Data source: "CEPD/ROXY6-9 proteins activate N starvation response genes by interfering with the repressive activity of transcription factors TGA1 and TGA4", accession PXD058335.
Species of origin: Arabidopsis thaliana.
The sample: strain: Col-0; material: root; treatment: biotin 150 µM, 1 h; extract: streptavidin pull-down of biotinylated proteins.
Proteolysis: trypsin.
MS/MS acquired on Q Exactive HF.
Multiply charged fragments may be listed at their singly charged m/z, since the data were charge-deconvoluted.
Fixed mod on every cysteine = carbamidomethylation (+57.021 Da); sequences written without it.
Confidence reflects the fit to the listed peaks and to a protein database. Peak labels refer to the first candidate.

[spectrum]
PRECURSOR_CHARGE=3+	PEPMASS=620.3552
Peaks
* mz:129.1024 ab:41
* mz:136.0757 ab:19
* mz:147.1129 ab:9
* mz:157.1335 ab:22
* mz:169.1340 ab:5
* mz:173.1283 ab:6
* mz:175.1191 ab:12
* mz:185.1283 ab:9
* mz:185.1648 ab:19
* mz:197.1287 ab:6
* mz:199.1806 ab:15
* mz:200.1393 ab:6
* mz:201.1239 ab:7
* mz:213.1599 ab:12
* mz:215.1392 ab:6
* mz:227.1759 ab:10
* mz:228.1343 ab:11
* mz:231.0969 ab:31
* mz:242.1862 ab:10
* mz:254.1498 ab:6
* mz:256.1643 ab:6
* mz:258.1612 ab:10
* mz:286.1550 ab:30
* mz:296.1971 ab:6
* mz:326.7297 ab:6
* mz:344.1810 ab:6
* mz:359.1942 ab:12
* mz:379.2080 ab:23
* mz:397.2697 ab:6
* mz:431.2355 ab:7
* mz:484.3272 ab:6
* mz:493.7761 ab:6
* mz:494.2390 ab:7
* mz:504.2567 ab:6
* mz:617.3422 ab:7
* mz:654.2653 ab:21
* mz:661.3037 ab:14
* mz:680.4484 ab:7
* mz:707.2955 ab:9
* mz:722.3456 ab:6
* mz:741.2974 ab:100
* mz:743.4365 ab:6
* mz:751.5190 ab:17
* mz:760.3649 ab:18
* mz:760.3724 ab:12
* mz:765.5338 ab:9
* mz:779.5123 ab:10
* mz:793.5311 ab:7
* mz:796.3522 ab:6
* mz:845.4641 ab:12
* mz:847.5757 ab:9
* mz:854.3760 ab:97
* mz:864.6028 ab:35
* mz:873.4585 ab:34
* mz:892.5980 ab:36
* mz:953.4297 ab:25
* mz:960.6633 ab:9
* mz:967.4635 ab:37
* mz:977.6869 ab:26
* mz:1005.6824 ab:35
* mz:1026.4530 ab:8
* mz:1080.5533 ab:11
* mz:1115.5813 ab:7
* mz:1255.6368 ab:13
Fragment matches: 175.1191 y1+ +R; 379.2080 y3+ +GF; 494.2390 y4+ +D; 654.2653 y5+ +C; 741.2974 y6+ +S; 854.3760 y7+ +I; 967.4635 y8+ +L; 1080.5533 y9+ +L; 242.1862 b2+ +KL; 484.3272 b4+ +NK; 680.4484 b6+ +PV; 779.5123 b7+ +V; 892.5980 b8+ +L; 1005.6824 b9+ +L; 751.5190 a7+; 864.6028 a8+; 977.6869 a9+; 296.1971 internal PVV
Ranked matches:
* KLNKPVVLLISCDGFR (confidence 0.99)
Elemental formula: C84H143N23O22S
Theoretical neutral mass: 1858.0499 Da
Error: -3.3 ppm
Intensity explained: 47%
Backbone bonds with an ion: 11 of 15
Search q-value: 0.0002
Precursor neutral mass: 1858.044 Da
Order not shown by the fragments: K1-L2, N3-K4, P5-V6, G14-F15